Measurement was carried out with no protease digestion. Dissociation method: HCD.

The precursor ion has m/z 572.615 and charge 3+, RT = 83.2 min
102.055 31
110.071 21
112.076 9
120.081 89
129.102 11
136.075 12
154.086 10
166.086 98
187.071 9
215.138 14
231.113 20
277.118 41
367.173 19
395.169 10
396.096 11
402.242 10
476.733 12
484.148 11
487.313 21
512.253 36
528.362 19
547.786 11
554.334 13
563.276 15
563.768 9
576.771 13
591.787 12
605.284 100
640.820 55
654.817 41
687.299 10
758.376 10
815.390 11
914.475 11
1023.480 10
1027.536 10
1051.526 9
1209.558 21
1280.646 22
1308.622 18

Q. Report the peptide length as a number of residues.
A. Residue count: 15.

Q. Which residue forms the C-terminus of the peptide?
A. Residue: phenylalanine (F).

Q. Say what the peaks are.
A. 166.086 y1 +F, 187.071 b2 +AD, 395.169 b4 +AH, 512.253 b9^2+, 576.771 b10^2+ +E, 1209.558 b11 +G, 605.284 b11^2+, 1308.622 b12 +V, 654.817 b12^2+, 277.118 y2-H2O, 367.173 a4, 102.055 imm E, 110.071 imm H, 120.081 imm F

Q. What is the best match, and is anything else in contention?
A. ADAHKERTNEGVIEF (confident)